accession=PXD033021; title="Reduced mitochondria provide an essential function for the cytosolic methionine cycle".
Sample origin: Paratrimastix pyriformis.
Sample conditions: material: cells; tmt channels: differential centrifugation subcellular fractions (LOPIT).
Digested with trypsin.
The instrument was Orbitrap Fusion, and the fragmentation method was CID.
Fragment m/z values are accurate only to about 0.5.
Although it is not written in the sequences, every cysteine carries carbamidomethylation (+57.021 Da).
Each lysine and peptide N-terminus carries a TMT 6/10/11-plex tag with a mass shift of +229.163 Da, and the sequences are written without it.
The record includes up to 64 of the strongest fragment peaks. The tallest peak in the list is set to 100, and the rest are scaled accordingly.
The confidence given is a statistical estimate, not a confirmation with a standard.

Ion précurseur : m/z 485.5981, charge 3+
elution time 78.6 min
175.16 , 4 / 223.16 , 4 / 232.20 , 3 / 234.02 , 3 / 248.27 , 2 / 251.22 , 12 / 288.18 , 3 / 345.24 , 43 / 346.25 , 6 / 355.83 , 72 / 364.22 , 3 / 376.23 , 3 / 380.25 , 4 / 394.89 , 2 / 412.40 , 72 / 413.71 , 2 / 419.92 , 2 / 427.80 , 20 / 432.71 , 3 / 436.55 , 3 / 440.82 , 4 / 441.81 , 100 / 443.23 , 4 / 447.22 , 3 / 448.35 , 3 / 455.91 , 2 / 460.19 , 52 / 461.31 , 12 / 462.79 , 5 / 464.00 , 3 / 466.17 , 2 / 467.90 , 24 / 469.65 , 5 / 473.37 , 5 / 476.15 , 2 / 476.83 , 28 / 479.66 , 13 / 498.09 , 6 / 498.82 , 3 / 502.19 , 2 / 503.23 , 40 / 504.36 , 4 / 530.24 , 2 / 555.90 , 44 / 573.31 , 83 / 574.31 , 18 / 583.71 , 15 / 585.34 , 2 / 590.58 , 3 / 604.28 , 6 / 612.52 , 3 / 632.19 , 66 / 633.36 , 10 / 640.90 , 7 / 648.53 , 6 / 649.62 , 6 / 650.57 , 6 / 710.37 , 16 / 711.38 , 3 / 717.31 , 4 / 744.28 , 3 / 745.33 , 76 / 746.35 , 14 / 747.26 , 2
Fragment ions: y1 +R at 175.16; y2 +G at 232.20; y3 +L at 345.24; y4 +D at 460.19; y5 +I at 573.31; y6 +H at 710.37; y6(2+) at 355.83; y7(2+) +L at 412.40; y8(2+) +E at 476.83; b3 +SAD at 503.23; b4 +E at 632.19; b5 +L at 745.33; b6(2+) +H at 441.81; b8(2+) +ID at 555.90; b10(2+) +LG at 640.90; y4-NH3 at 443.23; y8-H2O(2+) at 467.90; prec-H2O(3+) at 479.66; y4+i at 461.31; b3+i at 504.36; y5+i at 574.31; b4+i at 633.36; y6+i at 711.38; b5+i at 746.35
Putative peptide: SADELHIDLGR
P(correct): 0.99
Alternative assignments: none
Modified residues: only the fixed ones | Calculated monoisotopic mass: 1453.7728 Da | Precursor error: -0.2 ppm | Bond coverage: 8 of 10 | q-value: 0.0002 | From protein: non-specific serine/threonine protein kinase (PAPYR_7445, A0ABQ8UD33) | Species: Paratrimastix pyriformis | Neutral mass: 1453.772 Da